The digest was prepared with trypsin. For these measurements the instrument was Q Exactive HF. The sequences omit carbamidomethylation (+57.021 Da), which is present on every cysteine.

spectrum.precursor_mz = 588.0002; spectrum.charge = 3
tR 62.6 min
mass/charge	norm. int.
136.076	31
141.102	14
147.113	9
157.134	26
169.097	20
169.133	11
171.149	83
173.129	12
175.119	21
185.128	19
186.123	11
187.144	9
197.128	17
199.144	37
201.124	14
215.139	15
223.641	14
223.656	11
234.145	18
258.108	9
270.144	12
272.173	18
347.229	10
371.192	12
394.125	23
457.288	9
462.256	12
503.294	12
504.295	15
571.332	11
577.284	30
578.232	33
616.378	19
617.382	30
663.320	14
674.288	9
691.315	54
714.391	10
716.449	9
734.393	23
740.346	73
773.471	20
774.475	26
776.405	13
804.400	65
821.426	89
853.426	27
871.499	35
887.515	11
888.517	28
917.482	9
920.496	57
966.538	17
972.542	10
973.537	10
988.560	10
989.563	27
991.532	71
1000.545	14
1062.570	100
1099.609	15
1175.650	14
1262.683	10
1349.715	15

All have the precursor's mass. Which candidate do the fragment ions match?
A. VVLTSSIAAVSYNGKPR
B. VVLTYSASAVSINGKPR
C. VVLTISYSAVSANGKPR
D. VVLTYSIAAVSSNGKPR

Candidate A: VVLTSSIAAVSYNGKPR. Ion types: b and y; matched: 13 for A, 9 for B, 6 for C and 7 for D.

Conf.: high
Peak identities: 175.119 is y1, 272.173 is y2, 457.288 is y4, 571.332 is y5, 734.393 is y6, 821.426 is y7, 920.496 is y8, 991.532 is y9, 1062.570 is y10, 1175.650 is y11, 1262.683 is y12, 1349.715 is y13, 199.144 is b2, 804.400 is y7-NH3, 171.149 is a2, 157.134 is int. IA-CO, 173.129 is int. SI-CO, 185.128 is int. IA, 186.123 is int. GK, 187.144 is int. LT-CO, 197.128 is int. LT-H2O, 201.124 is int. SI, 215.139 is int. LT, 136.076 is imm(Y)